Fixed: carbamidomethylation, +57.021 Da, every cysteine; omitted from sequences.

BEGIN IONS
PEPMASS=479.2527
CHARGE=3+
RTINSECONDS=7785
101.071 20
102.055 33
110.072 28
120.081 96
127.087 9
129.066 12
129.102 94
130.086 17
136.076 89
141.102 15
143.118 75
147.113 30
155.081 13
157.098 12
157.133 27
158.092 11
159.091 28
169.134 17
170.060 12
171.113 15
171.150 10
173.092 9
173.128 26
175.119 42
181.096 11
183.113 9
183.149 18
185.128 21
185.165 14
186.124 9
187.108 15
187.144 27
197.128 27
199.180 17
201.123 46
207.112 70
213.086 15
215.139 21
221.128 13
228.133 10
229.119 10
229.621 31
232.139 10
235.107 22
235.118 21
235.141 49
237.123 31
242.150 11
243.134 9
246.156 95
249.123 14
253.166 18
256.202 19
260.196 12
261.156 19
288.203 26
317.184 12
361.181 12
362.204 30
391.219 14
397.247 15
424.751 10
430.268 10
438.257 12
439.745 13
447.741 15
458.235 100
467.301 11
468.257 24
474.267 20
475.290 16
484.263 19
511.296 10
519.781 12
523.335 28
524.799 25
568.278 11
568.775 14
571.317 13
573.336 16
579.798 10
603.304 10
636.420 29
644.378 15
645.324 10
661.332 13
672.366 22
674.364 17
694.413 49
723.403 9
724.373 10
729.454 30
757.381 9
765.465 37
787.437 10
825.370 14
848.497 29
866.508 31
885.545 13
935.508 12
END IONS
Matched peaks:
- y_1, 175.12
- y_2, 232.14
- y_3, 361.18
- y_3^2, 181.10
- y_4, 474.27
- y_5, 573.34
- y_6, 644.38
- y_7^2, 391.22
- y_8^2, 439.75
- y_9, 935.51
- y_9^2, 468.26
- y_10^2, 524.80
- y_1-NH3, 158.09
- imm. E, 102.06
- imm. H, 110.07
- imm. W, 159.09
Top hit: NSWIGPHAVLEGR, 90%
Chemical formula: C64H98N20O18; Calculated monoisotopic mass: 1434.7368 Da; Mass error: -0.4 ppm; Backbone bonds with an ion: 10 of 12; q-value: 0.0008; Cleavage: one end was not made by the enzyme; Order taken from the database: N1-W3

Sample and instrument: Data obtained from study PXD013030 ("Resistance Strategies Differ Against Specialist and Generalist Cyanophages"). Sample conditions: organism: Synechococcus; treatment: cyanophage infection. For digestion, trypsin was used. The spectra come from Q Exactive, and fragmentation was by HCD.